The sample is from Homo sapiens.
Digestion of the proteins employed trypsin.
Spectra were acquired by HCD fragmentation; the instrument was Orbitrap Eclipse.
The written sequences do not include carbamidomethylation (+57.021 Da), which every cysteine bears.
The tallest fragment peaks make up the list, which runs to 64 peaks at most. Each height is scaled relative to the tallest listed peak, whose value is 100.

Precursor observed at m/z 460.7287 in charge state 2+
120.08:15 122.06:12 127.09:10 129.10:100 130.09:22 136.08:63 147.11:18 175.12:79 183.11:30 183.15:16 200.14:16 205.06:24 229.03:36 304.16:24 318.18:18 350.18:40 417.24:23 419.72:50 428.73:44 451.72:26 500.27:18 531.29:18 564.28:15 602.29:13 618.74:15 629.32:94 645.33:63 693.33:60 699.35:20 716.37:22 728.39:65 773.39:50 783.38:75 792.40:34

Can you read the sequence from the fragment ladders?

Neutral mass 919.443 Da (precursor m/z 460.7287, 2+).

y series from the C-terminal end, starting value H2O + H+ (19.018):
y1 175.12: +156.10 = R
y2 304.16: +129.04 = E
y3 417.24: +113.08 = L/I
y4 564.28: +147.04 = M(+15.99)
y5 693.33: +129.05 = E
y6 792.40: +99.07 = V
MH+ - last y ion: 128.05 = Q

QVEM(+15.99)LER is the matched peptide, and its calculated mass is 919.443 Da. The steps do not tell L from I, so the letters chosen there are not shown by the ladders.

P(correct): 0.99
Ions assigned:
175.12  y1
304.16  y2
417.24  y3
564.28  y4
693.33  y5
792.40  y6
629.32  y5-CH4SO
728.39  y6-CH4SO
200.14  a2
428.73  precursor-CH4SO²⁺
451.72  precursor-H2O²⁺